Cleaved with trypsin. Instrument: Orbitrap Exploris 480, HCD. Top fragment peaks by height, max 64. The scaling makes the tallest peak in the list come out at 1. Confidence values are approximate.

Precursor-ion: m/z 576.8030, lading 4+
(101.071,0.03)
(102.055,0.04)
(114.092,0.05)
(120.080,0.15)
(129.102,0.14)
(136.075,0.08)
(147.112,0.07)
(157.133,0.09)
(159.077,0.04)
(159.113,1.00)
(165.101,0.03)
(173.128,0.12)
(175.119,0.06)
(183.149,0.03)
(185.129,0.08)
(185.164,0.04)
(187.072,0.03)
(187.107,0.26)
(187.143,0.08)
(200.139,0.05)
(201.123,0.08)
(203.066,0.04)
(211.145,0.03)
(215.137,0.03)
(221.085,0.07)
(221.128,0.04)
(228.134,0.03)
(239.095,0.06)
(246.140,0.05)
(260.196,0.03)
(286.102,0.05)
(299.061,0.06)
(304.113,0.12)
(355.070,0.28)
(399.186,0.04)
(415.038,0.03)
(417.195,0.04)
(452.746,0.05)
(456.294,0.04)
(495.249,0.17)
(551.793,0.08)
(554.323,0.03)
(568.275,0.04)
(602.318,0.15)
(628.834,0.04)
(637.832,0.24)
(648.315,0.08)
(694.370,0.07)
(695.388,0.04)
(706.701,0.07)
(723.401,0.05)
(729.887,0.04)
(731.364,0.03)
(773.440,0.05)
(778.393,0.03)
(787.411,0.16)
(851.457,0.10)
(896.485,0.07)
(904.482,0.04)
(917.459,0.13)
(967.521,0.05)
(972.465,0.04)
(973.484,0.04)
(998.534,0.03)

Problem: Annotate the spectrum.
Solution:
  175.12 y1 +R
  495.25 y8++
  551.79 y9++ +I
  602.32 y10++ +T
  637.83 y11++ +A
  694.37 y12++ +I
  729.89 y13++ +A
  787.41 y14++ +D
  851.46 y15++ +K
  706.70 y19+++
  187.11 b2 +SV
  917.46 b9
  972.47 y8-NH3
  628.83 y11-H2O++
  778.39 y14-H2O++
  159.11 a2
  157.13 int. AI-CO
  159.08 int. DA-CO
  185.13 int. AI
  187.07 int. DA
  187.14 int. TI-CO
  200.14 int. NL-CO
  203.07 int. SD
  215.14 int. TI
  228.13 int. NL
  286.10 int. SDT-H2O
  304.11 int. SDT
  417.20 int. SDTI
  102.06 immonium E

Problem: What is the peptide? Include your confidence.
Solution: SVSDTIKDAIATIGENMNLRR
Conf.: confident
Also possible: none

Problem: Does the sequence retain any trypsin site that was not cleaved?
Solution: Cleavage was missed after K7 and R20, for a total of 2.